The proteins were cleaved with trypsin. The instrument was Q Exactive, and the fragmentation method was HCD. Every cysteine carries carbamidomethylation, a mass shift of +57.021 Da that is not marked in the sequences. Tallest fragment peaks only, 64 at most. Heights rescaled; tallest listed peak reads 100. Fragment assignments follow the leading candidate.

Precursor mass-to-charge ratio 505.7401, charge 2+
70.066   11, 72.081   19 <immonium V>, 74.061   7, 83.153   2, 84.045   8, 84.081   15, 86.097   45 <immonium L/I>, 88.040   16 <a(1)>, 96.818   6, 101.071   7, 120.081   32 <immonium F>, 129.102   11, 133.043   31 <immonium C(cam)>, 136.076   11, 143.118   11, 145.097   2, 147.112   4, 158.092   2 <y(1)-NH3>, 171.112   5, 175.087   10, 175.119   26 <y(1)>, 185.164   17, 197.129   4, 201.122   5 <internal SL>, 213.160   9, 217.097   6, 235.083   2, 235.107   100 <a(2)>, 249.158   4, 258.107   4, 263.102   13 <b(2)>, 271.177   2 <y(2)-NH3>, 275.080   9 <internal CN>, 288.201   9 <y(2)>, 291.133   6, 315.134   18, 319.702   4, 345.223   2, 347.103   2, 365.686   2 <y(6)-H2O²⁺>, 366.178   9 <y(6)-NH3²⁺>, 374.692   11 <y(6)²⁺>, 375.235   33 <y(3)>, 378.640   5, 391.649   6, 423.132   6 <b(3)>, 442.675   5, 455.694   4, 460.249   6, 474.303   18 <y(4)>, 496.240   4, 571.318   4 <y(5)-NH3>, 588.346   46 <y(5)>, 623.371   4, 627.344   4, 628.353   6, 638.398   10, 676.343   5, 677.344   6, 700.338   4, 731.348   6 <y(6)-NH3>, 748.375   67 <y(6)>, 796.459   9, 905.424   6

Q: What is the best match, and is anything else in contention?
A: DFCNVSLR
Assignment confidence: very high

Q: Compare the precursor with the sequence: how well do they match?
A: The calculated m/z comes out at 505.7398, for an error of +0.5 ppm.